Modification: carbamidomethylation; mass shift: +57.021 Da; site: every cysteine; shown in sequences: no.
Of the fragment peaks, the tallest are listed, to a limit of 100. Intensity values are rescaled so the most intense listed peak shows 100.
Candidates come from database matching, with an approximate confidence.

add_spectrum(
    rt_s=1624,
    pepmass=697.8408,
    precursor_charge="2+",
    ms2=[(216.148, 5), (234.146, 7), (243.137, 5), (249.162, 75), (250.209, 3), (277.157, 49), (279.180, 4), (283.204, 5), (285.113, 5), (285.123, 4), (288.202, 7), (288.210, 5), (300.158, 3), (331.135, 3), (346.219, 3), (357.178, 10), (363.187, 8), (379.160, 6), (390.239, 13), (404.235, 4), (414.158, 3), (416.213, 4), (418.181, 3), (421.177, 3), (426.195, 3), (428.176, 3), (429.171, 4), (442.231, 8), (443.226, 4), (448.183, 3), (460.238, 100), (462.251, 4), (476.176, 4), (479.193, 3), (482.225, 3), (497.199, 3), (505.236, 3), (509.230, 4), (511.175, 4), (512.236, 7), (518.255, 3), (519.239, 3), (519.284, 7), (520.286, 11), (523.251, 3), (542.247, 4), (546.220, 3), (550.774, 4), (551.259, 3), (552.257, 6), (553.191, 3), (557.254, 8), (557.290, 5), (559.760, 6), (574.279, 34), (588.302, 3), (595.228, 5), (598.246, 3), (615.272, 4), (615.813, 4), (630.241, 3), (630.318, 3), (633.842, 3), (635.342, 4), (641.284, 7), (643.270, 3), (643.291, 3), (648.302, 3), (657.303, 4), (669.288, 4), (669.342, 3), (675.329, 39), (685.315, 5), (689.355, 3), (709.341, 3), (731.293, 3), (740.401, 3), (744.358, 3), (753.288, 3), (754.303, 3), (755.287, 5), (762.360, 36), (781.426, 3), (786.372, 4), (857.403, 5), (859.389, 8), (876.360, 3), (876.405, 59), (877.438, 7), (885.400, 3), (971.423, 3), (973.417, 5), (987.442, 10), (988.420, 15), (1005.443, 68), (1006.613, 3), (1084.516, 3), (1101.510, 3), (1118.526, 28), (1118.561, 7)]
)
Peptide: unassigned
Precursor neutral mass: 1393.667 Da

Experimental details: Experimental condition: extract: PBS wash with protease inhibitors. Digested with trypsin. These spectra were measured on timsTOF Pro.